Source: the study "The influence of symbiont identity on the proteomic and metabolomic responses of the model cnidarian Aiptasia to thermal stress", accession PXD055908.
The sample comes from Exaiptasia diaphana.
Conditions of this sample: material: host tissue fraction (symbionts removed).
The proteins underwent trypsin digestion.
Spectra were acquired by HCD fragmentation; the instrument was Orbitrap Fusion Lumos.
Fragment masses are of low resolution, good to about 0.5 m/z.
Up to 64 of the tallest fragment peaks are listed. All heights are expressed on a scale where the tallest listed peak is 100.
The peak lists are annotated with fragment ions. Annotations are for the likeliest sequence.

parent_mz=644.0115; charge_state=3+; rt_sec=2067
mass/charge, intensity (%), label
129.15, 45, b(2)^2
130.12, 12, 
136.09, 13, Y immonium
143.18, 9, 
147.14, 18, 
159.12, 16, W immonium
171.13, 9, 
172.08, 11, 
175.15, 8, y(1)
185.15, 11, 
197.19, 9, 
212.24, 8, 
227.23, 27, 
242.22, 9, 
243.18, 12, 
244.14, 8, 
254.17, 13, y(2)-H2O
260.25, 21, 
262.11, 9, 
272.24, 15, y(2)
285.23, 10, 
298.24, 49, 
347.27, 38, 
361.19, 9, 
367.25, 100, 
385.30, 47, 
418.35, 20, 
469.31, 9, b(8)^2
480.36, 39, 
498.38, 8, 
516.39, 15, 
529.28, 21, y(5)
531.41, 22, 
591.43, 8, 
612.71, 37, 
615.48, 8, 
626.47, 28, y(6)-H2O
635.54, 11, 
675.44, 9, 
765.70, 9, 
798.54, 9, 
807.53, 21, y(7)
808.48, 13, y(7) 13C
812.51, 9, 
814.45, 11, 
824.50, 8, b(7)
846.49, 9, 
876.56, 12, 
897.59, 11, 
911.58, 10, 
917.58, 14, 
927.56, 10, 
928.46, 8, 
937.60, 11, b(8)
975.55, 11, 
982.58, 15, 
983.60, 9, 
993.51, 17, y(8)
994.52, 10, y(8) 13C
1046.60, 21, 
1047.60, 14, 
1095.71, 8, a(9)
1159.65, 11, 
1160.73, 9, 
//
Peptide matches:
1) KKPNEQVLWYDGVTPR - 0.90
Formula: C88H136N24O25 | Calculated mass: 1929.0108 Da | Intensity explained: 24% | Protein match: Neuroglian-like (A0A913YNL4) | Protein's organism: Exaiptasia diaphana | Order taken from the database: P3-V7, Y10-D11, G12-T14